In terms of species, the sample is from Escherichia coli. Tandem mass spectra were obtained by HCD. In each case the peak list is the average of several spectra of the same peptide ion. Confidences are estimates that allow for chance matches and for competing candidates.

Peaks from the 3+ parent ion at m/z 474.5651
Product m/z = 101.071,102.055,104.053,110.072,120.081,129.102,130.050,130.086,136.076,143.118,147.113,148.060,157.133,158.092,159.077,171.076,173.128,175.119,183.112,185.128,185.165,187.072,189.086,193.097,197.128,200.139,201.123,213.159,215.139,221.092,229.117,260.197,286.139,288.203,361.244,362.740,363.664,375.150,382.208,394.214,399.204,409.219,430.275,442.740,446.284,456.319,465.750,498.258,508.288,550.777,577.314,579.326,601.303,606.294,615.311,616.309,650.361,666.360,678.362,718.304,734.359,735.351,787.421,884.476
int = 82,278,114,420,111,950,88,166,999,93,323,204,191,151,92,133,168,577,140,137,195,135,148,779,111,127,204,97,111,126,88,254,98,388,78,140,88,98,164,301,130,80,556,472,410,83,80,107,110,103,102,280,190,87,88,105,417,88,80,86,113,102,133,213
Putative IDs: {"GYTSEPHAAVAYR": 0.99}
Chemical formula: C63H92N18O20
Calculated mass: 1420.6735 Da
Intensity explained: 45%
Backbone bonds with an ion: 9 of 12
Protein match: Threonine synthase (thrC, P00934)
Residues: 347-359
Taxon: Escherichia coli
Order not shown by the fragments: G1-Y2, S4-E5, A11-Y12
Peak identities:
102.055 → imm E
110.072 → imm H
136.076 → imm Y
158.092 → y(1)-NH3
171.076 → internal-TS-H2O
175.119 → y(1)
189.086 → internal-TS
193.097 → a(2)
221.092 → b(2)
394.214 → y(7)^2
409.219 → y(3)
442.740 → y(8)^2
498.258 → y(9)-H2O^2
508.288 → y(4)
550.777 → y(10)^2
579.326 → y(5)
601.303 → y(11)^2
650.361 → y(6)
787.421 → y(7)
884.476 → y(8)